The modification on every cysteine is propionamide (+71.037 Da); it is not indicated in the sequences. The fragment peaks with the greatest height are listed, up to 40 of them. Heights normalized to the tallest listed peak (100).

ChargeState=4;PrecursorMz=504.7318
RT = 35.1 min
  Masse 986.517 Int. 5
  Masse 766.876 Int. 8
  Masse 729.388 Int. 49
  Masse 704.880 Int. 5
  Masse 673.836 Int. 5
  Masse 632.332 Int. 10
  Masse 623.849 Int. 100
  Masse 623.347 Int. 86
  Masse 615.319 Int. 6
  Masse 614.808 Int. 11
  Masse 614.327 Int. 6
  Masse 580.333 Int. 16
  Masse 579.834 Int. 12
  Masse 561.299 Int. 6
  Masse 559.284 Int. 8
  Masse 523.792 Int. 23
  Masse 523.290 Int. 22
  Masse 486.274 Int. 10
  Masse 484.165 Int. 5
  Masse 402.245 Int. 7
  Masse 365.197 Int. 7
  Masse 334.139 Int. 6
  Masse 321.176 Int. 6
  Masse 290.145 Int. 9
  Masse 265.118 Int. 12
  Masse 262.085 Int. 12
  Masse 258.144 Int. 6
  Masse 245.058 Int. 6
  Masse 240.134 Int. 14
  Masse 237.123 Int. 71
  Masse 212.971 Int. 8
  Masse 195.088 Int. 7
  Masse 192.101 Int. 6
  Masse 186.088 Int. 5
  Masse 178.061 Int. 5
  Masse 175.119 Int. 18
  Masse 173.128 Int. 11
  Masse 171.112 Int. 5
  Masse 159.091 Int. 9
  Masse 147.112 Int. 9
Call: DCGHWTQMEKPTELNR
ID confidence: confident, 99%
PTMs: only the fixed ones | Intensity explained: 25% | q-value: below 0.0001 | Protein match: Epoxide hydrolase 2 (EPHX2, F6QS88) | Position in protein: 547-562 | Species: Bos taurus
Assignments: 159.091 (imm W); 175.119 (y1); 262.085 (a2); 365.197 (y6 2+); 402.245 (y3); 484.165 (b4); 559.284 (y9 2+); 614.327 (y5-H2O); 614.808 (y10-NH3 2+); 632.332 (y5); 673.836 (y11 2+); 729.388 (y6); 766.876 (y12 2+); 986.517 (y8)

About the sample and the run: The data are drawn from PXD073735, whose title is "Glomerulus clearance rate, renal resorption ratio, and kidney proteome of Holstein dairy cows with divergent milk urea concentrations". The sample was taken from Bos taurus. Recorded for this sample: strain: German Holstein; material: kidney cortex and medulla; medium: total mixed ration, 15% crude protein. Peptides were produced with trypsin as the protease. The peptides were measured on Q Exactive HF.